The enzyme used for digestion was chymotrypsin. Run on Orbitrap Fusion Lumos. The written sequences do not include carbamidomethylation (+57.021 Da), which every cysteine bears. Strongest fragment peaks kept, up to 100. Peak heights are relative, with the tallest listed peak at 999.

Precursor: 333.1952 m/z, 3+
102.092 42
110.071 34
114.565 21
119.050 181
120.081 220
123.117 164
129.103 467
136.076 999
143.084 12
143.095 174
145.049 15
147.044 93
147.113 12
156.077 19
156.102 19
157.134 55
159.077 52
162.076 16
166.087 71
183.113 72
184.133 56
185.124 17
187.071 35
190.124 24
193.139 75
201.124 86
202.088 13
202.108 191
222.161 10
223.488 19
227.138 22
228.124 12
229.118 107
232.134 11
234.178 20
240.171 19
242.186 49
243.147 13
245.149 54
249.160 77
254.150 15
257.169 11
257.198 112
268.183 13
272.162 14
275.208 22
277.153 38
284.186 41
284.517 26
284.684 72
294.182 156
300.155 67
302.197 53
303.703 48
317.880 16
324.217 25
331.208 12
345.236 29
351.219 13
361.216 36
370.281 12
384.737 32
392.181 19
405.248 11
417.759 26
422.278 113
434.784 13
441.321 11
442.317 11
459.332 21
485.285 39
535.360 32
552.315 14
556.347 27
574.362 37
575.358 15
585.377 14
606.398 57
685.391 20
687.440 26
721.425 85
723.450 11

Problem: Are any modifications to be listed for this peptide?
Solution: No, none to report.

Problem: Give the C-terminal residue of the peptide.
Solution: F, that is, phenylalanine.

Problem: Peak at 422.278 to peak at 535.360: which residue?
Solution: The spacing of 113.082 matches leucine or isoleucine (L/I), whose residue mass is 113.084.

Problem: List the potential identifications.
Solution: YLDAIKKF, 0.99

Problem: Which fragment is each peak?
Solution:
  136.076 Y immonium
  120.081 F immonium
  294.182 y2
  422.278 y3
  721.425 y6
  249.160 a2
  166.087 y1
  300.155 int(LDA)
  606.398 y5
  303.703 y5 2+
  277.153 b2
  361.216 y6 2+
  535.360 y4
  417.759 y7 2+
  392.181 b3
  268.183 y4 2+
  370.281 int(IKK)
  441.321 int(AIKK)
  405.248 y3-NH3

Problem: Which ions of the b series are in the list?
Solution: b2 and b3.

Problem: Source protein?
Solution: Serpin B3 (SERPINB3, P29508), residues 119 to 126 (shared; other genes: 1).

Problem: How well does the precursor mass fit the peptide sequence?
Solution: -0.6 ppm, based on a calculated m/z of 333.1954.

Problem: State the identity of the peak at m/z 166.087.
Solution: m/z 166.087 is y1: the last residue (F), charge 1+.